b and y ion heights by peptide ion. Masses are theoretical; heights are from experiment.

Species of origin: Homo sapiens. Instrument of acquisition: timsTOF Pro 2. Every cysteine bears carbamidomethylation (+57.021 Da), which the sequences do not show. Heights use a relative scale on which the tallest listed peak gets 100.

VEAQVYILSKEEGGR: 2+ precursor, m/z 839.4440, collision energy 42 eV
[
{300.155, 90} "b3"
{418.204, 55} "y4"
{428.214, 97} "b4"
{527.282, 82} "b5"
{547.247, 79} "y5"
{675.342, 66} "y6"
{690.346, 76} "b6"
{762.374, 74} "y7"
{803.430, 82} "b7"
{875.458, 100} "y8"
{916.514, 68} "b8"
{988.542, 56} "y9"
{1151.605, 58} "y10"
{1250.674, 35} "y11"
{1378.733, 52} "y12"
{1449.770, 41} "y13"
]

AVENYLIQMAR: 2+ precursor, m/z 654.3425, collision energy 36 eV
[
{246.156, 10} "y2"
{300.155, 29} "b3"
{377.197, 32} "y3"
{414.198, 36} "b4"
{505.255, 100} "y4"
{577.262, 31} "b5"
{618.339, 98} "y5"
{690.346, 18} "b6"
{731.423, 66} "y6"
{803.430, 12} "b7"
{894.487, 43} "y7"
{931.488, 9} "b8"
{1008.530, 54} "y8"
{1062.529, 5} "b9"
{1137.572, 55} "y9"
]

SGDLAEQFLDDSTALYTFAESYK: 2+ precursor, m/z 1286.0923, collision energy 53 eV
[
{397.208, 100} "y3"
{573.251, 97} "b6"
{701.310, 64} "b7"
{845.404, 53} "y7"
{961.463, 78} "b9"
{1008.467, 96} "y8"
{1076.490, 81} "b10"
{1610.722, 22} "y14"
]

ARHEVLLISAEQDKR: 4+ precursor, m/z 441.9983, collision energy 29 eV
[
{228.146, 29} "b2"
{247.627, 32} "b4^2"
{297.161, 64} "b5^2"
{303.214, 30} "y2"
{353.703, 44} "b6^2"
{365.204, 31} "b3"
{417.209, 39} "y7^2"
{418.241, 36} "y3"
{473.751, 47} "y8^2"
{494.247, 57} "b4"
{510.303, 26} "b9^2"
{530.293, 38} "y9^2"
{546.299, 14} "y4"
{593.315, 43} "b5"
{610.343, 17} "b11^2"
{675.342, 40} "y5"
{706.399, 89} "b6"
{746.379, 82} "y6"
{819.484, 36} "b7"
{833.411, 100} "y7"
{946.495, 32} "y8"
{1019.600, 34} "b9"
{1059.579, 20} "y9"
]

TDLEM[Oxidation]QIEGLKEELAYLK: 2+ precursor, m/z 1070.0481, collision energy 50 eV
[
{260.197, 75} "y2"
{330.166, 85} "b3"
{423.260, 49} "y3"
{459.209, 38} "b4"
{494.297, 87} "y4"
{606.244, 82} "b5"
{607.381, 55} "y5"
{734.303, 39} "b6"
{736.424, 40} "y6"
{847.387, 51} "b7"
{865.467, 63} "y7"
{976.429, 67} "b8"
{993.562, 13} "y8"
{1033.451, 100} "b9"
{1106.646, 52} "y9"
{1163.667, 33} "y10"
{1274.630, 50} "b11"
{1292.710, 80} "y11"
{1532.715, 38} "b13"
]

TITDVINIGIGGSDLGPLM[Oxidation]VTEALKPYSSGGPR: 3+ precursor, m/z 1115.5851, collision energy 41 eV
[
{431.214, 37} "b4"
{474.749, 43} "y9^2"
{530.282, 35} "b5"
{531.291, 62} "y10^2"
{643.366, 100} "b6"
{681.854, 48} "y13^2"
{723.342, 8} "y7"
{731.388, 43} "y14^2"
{757.409, 58} "b7"
{804.906, 28} "y15^2"
{820.395, 52} "y8"
{870.493, 79} "b8"
{909.975, 31} "y17^2"
{927.515, 22} "b9"
{938.485, 31} "y18^2"
{948.490, 15} "y9"
{995.027, 31} "y19^2"
{1040.599, 57} "b10"
{1052.541, 30} "y20^2"
{1096.057, 36} "y21^2"
{1097.620, 4} "b11"
{1124.568, 65} "y22^2"
{1153.078, 53} "y23^2"
{1154.642, 12} "b12"
{1209.620, 31} "y24^2"
{1238.131, 45} "y25^2"
{1241.674, 26} "b13"
{1261.654, 26} "y12"
{1294.673, 29} "y26^2"
{1351.695, 31} "y27^2"
{1362.701, 21} "y13"
{1408.237, 32} "y28^2"
{1461.770, 8} "y14"
{1469.785, 17} "b15"
{1526.806, 4} "b16"
{1608.805, 9} "y15"
]

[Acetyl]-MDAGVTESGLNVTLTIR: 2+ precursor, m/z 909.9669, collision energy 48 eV
[
{288.203, 22} "y2"
{289.085, 38} "b2"
{360.122, 34} "b3"
{389.251, 79} "y3"
{417.144, 96} "b4"
{502.335, 100} "y4"
{516.212, 55} "b5"
{603.382, 53} "y5"
{617.260, 34} "b6"
{702.451, 8} "y6"
{746.303, 19} "b7"
{816.494, 24} "y7"
{929.578, 14} "y8"
{986.599, 39} "y9"
{1003.440, 23} "b10"
{1073.631, 35} "y10"
{1202.674, 25} "y11"
{1216.551, 14} "b12"
{1303.722, 14} "y12"
{1459.812, 3} "y14"
]

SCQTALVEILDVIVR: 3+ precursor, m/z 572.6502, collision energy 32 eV
[
{376.129, 57} "b3"
{477.176, 90} "b4"
{486.340, 32} "y4"
{548.213, 56} "b5"
{601.367, 100} "y5"
{661.297, 88} "b6"
{714.451, 57} "y6"
{760.366, 52} "b7"
{827.535, 57} "y7"
{889.408, 77} "b8"
{956.578, 78} "y8"
{1002.492, 31} "b9"
{1055.646, 56} "y9"
{1230.604, 14} "b11"
]

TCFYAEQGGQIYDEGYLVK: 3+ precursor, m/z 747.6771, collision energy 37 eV
[
{246.181, 65} "y2"
{409.154, 64} "b3"
{522.329, 96} "y4"
{572.217, 9} "b4"
{579.350, 67} "y5"
{708.393, 75} "y6"
{772.297, 49} "b6"
{823.420, 49} "y7"
{900.356, 54} "b7"
{986.483, 73} "y8"
{1014.399, 100} "b9"
{1099.567, 45} "y9"
{1142.457, 60} "b10"
{1227.626, 10} "y10"
{1284.647, 9} "y11"
]

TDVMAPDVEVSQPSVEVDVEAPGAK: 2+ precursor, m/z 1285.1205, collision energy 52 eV
[
{147.113, 10} "y1"
{372.224, 70} "y4"
{443.261, 88} "y5"
{447.191, 82} "b4"
{518.228, 97} "b5"
{572.304, 91} "y6"
{671.372, 98} "y7"
{786.399, 93} "y8"
{829.376, 66} "b8"
{885.468, 91} "y9"
{958.419, 62} "b9"
{1014.510, 76} "y10"
{1057.487, 100} "b10"
{1144.519, 33} "b11"
{1272.578, 42} "b12"
{1297.663, 52} "y13"
{1425.722, 78} "y14"
{1456.662, 58} "b14"
{1512.754, 61} "y15"
{1555.731, 22} "b15"
{1611.822, 12} "y16"
]

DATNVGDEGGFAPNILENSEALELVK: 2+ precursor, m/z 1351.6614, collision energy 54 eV
[
{359.265, 81} "y3"
{402.162, 53} "b4"
{488.308, 50} "y4"
{501.230, 72} "b5"
{558.252, 57} "b6"
{601.392, 71} "y5"
{672.429, 23} "y6"
{673.279, 48} "b7"
{802.321, 73} "b8"
{859.343, 72} "b9"
{888.504, 29} "y8"
{916.364, 30} "b10"
{1002.547, 57} "y9"
{1063.433, 78} "b11"
{1131.589, 77} "y10"
{1134.470, 100} "b12"
{1244.673, 50} "y11"
{1568.853, 53} "y14"
{1571.734, 24} "b16"
]

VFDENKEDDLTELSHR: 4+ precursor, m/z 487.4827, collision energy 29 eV
[
{312.178, 41} "y2"
{371.696, 36} "y6^2"
{399.210, 63} "y3"
{491.214, 41} "b4"
{512.294, 32} "y4"
{546.728, 29} "b9^2"
{607.786, 15} "y10^2"
{641.337, 100} "y5"
{742.384, 24} "y6"
{850.890, 29} "y14^2"
{1085.522, 20} "y9"
{1205.532, 4} "b10"
]

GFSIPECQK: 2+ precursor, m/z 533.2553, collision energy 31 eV
[
{292.129, 11} "b3"
{435.202, 21} "y3"
{564.245, 24} "y4"
{661.297, 100} "y5"
{774.381, 18} "y6"
{861.413, 41} "y7"
{1008.482, 5} "y8"
]

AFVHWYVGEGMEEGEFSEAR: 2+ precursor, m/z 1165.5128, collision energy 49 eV
[
{246.156, 100} "y2"
{455.240, 67} "b4"
{641.319, 57} "b5"
{795.363, 52} "y7"
{804.383, 54} "b6"
{903.451, 66} "b7"
{924.406, 52} "y8"
{960.473, 51} "b8"
{1089.515, 42} "b9"
{1241.510, 13} "y11"
{1370.553, 17} "y12"
{1535.662, 6} "b13"
]